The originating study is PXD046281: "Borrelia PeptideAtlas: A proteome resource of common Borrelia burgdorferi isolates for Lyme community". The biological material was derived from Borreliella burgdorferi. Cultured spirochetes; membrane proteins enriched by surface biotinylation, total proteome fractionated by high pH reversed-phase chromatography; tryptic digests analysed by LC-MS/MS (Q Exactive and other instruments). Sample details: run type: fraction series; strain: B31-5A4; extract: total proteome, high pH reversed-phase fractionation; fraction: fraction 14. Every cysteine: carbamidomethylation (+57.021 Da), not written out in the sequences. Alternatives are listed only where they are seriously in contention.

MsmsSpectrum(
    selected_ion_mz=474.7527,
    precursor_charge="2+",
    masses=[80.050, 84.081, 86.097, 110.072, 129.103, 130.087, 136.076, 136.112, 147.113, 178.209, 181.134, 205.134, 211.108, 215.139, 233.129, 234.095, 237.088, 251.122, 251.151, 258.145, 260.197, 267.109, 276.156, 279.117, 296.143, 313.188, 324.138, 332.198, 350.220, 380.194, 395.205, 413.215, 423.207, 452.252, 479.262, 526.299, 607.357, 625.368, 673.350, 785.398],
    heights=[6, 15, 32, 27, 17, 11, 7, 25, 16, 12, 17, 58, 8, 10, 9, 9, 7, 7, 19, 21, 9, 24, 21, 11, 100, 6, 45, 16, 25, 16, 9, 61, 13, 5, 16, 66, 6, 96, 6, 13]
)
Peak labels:
- y1 +K, 147.11
- y2 +E, 276.16
- y3 +H, 413.22
- y4 +L, 526.30
- y5 +V, 625.37
- y5 2+, 313.19
- y1-H2O, 129.10
- y1-NH3, 130.09
- y2-H2O, 258.15
- y3-H2O, 395.21
- y5-H2O, 607.36
- int(LH), 251.15
- int(HE), 267.11
- int(VLH), 350.22
- int(LHE), 380.19
- int(VLHE), 479.26
- imm K-NH3, 84.08
- imm L/I, 86.10
- imm H, 110.07
Potential peptides:
1. [+42.0106]-GHSVLHEK [0.90]
Share of listed intensity explained: 56%